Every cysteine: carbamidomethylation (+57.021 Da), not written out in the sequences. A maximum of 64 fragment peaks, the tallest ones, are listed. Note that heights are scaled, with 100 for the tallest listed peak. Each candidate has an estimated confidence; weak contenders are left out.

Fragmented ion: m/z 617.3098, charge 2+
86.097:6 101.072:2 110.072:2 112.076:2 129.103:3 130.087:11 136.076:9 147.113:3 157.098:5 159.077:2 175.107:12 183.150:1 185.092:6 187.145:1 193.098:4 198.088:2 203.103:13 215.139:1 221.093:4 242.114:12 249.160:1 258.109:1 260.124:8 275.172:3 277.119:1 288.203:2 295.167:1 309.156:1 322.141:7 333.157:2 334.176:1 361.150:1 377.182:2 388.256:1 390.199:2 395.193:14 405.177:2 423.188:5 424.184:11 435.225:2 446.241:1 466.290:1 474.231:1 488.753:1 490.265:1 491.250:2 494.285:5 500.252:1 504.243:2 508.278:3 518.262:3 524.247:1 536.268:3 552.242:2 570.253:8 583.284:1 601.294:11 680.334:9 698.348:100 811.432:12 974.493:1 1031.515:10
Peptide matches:
1. TTGYLPPNDGAK (secure)
Modified residues: none
Chemical formula: C54H84N14O19
Monoisotopic mass: 1232.6037 Da
Mass error: +1.1 ppm
Explained intensity: 85%
Bond coverage: 9 of 11
Identified fragments: 86.097 -> L/I immonium | 129.103 -> y(1)-H2O | 130.087 -> y(1)-NH3 | 136.076 -> Y immonium | 147.113 -> y(1) | 159.077 -> TG internal | 175.107 -> a(2) | 185.092 -> b(2)-H2O | 193.098 -> GY-CO internal | 203.103 -> b(2) | 221.093 -> GY internal | 242.114 -> b(3)-H2O | 260.124 -> b(3) | 275.172 -> y(3) | 309.156 -> PPN internal | 322.141 -> TGY internal | 334.176 -> GYL internal | 390.199 -> y(4) | 395.193 -> a(4) | 405.177 -> b(4)-H2O | 423.188 -> b(4) | 424.184 -> PPND internal | 435.225 -> TGYL internal | 504.243 -> y(5) | 508.278 -> a(5) | 518.262 -> b(5)-H2O | 536.268 -> b(5) | 552.242 -> PPNDGA internal | 583.284 -> y(6)-H2O | 601.294 -> y(6) | 680.334 -> y(7)-H2O | 698.348 -> y(7) | 811.432 -> y(8) | 974.493 -> y(9) | 1031.515 -> y(10)

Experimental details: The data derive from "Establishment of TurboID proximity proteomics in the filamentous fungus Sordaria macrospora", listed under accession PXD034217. The sample comes from Sordaria macrospora. Recorded for this sample: material: mycelium; medium: Sordaria Westergaard's medium with 50 nM biotin and 40 mg/L arginine; time: 4 days growth; treatment: biotin boost 10 µM, 30 min; extract: biotin affinity purification (Strep-Tactin). Digestion was done with trypsin. Measurements were performed with Q Exactive HF as the instrument. The peak lists were processed by MaxQuant, which moves fragments of known charge to their 1+ m/z.